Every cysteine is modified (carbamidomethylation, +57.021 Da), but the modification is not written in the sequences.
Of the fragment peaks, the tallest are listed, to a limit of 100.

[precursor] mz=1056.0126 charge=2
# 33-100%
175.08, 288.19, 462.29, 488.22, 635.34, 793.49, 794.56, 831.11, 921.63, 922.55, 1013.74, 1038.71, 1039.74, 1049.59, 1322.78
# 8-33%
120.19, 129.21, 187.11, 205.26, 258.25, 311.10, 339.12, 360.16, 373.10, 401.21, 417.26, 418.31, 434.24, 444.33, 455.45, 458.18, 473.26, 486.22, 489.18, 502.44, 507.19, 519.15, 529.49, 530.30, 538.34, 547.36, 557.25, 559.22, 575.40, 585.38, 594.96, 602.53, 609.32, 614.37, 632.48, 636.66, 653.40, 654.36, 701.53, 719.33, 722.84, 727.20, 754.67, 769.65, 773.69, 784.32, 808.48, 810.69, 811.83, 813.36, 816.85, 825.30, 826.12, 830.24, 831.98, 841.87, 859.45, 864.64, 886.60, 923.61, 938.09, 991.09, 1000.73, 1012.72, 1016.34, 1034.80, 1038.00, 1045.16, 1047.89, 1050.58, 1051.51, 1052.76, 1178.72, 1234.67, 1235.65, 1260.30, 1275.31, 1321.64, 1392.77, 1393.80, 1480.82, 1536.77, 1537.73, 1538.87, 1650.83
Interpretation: GAEGFLGSASGQQGAGTFAEIR, 99%
Precursor error: +1.3 ppm; From protein: MCE family protein (KEC54_04460, A0A1P8QK54); Protein's organism: Methylorubrum extorquens; Residues whose order the peaks leave open: G1-A2, G4-F5, G11-Q12, G16-T17
What each peak is: y(7) 793.49, y(4) 488.22, y(9) 921.63, b(5) 462.29, y(2) 288.19, y(1) 175.08, y(7) 13C 794.56, y(5) 635.34, y(10) 1049.59, y(12) 1234.67, y(10) 13C 1050.58, y(12) 13C 1235.65, y(3) 417.26, y(14) 1392.77, b(3) 258.25, y(13) 1321.64, b(5)-H2O 444.33, b(2) 129.21, a(5) 434.24, y(8) 864.64, y(16) 1536.77, immonium F 120.19, b(8) 719.33, b(6)-H2O 557.25, a(6) 547.36, b(6) 575.40, b(7) 632.48, b(7)-H2O 614.37, b(10)-H2O 859.45

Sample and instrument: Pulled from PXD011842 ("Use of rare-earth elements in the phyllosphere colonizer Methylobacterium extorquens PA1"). Sample species: Methylorubrum extorquens PA1. Conditions of this sample: strain: PA1; material: bacterial cells. Protease: trypsin. Instrument and fragmentation method: Orbitrap Fusion, HCD. Expect fragment mass errors of up to 0.5 m/z.